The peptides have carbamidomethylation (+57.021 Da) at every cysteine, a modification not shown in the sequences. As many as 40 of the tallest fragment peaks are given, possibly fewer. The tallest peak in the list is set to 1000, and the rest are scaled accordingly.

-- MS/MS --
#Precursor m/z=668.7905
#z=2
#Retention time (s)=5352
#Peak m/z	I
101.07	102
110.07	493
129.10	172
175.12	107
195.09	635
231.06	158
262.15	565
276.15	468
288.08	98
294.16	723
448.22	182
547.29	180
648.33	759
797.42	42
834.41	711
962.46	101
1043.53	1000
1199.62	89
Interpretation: DDGSQWTVADSR [high]
PTMs: none
Calculated mass: 1335.5691 Da
Share of listed intensity explained: 45%
Measured neutral mass: 1335.566 Da
Residues the ladder does not order: A9-D10
Ion assignments: y6+ at 648.33, y7+ at 834.41, y2+ at 262.15, y4+ at 448.22, y5+ at 547.29, b2+ at 231.06, y1+ at 175.12, immonium Q at 101.07, y8+ at 962.46, b3+ at 288.08

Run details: Taxonomy: Pseudomonas putida KT2440. Conditions of this sample: strain: PaW85 (KT2440 isogenic); material: whole cells; genotype: truA deletion; medium: M9 glucose + casamino acids; time: mid-log phase. The digesting enzyme was trypsin. The peptides were measured on LTQ Orbitrap XL.